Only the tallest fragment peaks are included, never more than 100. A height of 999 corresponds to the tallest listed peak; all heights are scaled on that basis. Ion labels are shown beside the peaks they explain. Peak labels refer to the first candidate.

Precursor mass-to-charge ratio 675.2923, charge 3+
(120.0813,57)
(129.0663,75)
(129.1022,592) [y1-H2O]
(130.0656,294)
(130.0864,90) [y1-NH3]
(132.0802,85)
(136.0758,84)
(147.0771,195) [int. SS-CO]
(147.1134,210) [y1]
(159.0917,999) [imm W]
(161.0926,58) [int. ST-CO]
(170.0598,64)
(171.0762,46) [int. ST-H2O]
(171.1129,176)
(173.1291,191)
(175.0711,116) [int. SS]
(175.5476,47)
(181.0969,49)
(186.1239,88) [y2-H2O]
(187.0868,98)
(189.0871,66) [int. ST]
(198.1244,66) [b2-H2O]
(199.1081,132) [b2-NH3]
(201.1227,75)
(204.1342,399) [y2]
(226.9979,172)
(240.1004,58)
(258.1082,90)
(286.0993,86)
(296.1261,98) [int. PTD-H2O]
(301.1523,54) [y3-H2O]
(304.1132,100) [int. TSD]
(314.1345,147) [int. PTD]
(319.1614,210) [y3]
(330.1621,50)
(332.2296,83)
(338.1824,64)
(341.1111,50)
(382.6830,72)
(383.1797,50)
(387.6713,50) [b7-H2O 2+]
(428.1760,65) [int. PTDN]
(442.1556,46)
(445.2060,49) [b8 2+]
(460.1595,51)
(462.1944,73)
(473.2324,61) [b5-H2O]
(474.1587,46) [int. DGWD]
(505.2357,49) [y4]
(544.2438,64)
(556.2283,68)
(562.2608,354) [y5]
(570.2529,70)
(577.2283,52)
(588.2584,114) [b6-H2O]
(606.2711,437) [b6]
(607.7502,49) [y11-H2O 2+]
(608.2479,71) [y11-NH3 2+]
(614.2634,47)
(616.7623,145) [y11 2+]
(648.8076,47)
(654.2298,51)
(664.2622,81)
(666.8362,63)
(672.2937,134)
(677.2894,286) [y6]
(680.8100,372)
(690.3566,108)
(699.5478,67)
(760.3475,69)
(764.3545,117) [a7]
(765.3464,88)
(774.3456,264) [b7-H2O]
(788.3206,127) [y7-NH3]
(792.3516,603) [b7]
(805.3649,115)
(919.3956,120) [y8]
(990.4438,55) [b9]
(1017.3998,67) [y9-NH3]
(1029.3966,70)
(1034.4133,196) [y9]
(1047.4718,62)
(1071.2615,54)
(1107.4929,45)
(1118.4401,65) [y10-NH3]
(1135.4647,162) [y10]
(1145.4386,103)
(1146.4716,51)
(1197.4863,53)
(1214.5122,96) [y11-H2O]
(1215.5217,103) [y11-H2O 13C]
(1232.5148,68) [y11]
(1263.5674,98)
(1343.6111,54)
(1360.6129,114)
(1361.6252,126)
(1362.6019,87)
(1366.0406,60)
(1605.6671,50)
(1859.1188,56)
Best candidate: KSSTSDWPTDNQDGWDGK (confidence 99%)
Formula: C85H122N24O34; Matched intensity: 61%; Cleavages seen: 11 of 17

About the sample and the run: The sample was prepared from Homo sapiens. The protein sample was treated with trypsin for digestion. Tandem mass spectra were obtained on Orbitrap Exploris 480 by means of HCD fragmentation.